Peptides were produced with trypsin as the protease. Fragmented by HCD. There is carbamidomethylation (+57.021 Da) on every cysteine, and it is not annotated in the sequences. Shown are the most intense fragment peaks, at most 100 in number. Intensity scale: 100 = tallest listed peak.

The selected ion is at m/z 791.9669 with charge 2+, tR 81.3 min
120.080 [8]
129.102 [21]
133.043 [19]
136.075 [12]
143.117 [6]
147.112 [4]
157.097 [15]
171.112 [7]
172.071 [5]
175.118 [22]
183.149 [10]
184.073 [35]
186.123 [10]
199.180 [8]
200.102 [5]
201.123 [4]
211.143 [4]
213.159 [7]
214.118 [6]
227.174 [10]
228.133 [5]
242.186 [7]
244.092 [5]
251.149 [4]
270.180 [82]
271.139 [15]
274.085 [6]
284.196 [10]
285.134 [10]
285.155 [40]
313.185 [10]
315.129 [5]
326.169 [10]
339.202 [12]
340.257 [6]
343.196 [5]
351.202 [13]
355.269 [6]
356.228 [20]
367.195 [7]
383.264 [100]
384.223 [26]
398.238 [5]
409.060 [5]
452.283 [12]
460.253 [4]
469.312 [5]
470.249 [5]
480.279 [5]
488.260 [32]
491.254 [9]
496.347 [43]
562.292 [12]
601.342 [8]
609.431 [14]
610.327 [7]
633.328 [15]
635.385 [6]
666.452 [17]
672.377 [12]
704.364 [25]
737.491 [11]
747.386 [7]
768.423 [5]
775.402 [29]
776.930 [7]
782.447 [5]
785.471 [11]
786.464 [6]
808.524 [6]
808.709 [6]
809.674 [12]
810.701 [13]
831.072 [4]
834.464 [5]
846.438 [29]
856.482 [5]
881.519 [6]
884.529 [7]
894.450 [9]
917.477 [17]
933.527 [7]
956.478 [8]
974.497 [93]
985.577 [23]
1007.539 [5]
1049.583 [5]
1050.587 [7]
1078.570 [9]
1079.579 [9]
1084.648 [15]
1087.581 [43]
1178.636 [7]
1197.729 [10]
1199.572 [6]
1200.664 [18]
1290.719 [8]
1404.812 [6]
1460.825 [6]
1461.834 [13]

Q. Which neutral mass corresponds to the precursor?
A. With 1.00728 as the proton mass, (m/z − 1.00728) × 2 = 1581.919 Da.

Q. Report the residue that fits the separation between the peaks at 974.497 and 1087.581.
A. gap=113.084; residue=leucine or isoleucine (L/I); residue mass=113.084

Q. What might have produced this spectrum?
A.
1. (carb)-LLLLLGAAAAAASQTR (confidence 99%)

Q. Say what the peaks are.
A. 129.102 a1; 143.117 internal-LG-CO; 157.097 b1; 171.112 internal-LG; 175.118 y1; 199.180 internal-LL-CO; 200.102 internal-GAA; 214.118 internal-AAA; 227.174 internal-LL; 242.186 a2; 270.180 b2; 271.139 internal-GAAA; 284.196 internal-LLG; 285.155 internal-AAAA; 313.185 internal-LGAA; 340.257 internal-LLL; 355.269 a3; 383.264 b3; 491.254 y4; 496.347 b4; 562.292 y5; 609.431 b5; 633.328 y6; 666.452 b6; 704.364 y7; 737.491 b7; 775.402 y8; 808.524 b8; 846.438 y9; 917.477 y10; 956.478 y11-H2O; 974.497 y11; 1087.581 y12; 1200.664 y13

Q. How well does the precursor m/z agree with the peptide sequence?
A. That is an error of -0.6 ppm, since the calculated m/z is 791.9674.

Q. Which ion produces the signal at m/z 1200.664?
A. The peak at m/z 1200.664 is y13: the last 13 residues (LLGAAAAAASQTR), charge 1+.

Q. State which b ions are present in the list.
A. b1, b2, b3, b4, b5, b6, b7 and b8.

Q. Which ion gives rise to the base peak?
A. That's b3 at m/z 383.264, in other words the first 3 residues (LLL), charge 1+.